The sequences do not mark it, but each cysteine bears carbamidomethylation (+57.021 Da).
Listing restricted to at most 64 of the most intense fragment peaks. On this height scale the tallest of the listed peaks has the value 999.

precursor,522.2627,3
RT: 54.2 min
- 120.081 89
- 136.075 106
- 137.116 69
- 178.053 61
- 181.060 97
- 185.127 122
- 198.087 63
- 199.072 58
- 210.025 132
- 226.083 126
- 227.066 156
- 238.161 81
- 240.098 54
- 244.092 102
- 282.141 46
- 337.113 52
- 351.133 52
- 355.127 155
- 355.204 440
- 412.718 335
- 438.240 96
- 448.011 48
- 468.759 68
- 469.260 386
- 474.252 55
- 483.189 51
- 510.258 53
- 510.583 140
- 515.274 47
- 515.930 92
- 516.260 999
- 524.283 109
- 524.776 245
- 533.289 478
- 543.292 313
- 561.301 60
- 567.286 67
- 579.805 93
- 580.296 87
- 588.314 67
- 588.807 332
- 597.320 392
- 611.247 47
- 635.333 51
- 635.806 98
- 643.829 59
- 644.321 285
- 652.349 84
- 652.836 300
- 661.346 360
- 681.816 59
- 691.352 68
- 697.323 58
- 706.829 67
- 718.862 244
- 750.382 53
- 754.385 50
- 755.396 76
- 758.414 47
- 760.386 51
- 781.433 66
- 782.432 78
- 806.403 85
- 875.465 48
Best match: QDQQQLDR(+10.01)PFNR(+10.01)
Est. probability: 99%
Close rivals: none in contention
Elemental formula: C52[13C]12H101N15[15N]8O22; Calculated mass: 1563.7657 Da; Mass error: +0.4 ppm; Share of listed intensity explained: 66%; Backbone bonds with an ion: 9 of 11; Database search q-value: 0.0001; Species: Homo sapiens; Measured neutral mass: 1563.766 Da; Order not fixed by the main ion series: P9-N11
Fragment ions: y(1) = 185.127, y(4) = 543.292, y(5)^2+ = 355.204, y(6)^2+ = 412.718, y(7)^2+ = 469.260, y(8)^2+ = 533.289, y(9)^2+ = 597.320, y(10)^2+ = 661.346, y(11)^2+ = 718.862, b(2) = 244.092, y(2)-17 = 282.141, y(8)-18^2+ = 524.283, y(8)-17^2+ = 524.776, y(9)-18^2+ = 588.314, y(9)-17^2+ = 588.807, y(10)-18^2+ = 652.349, y(10)-17^2+ = 652.836, b(2)-18 = 226.083, b(2)-17 = 227.066, b(3)-17 = 355.127, b(4)-17 = 483.189, b(5)-17 = 611.247, precursor-18^3+ = 516.260, F immonium = 120.081

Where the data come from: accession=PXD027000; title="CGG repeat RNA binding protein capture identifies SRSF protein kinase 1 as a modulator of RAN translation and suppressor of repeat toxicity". Source organism: Homo sapiens. Recorded for this sample: strain: HEK293T; material: cells; extract: FLAG pull-down of PP7-tagged RNA. Enzyme: trypsin. Fragmentation by HCD; spectra measured on Orbitrap Fusion.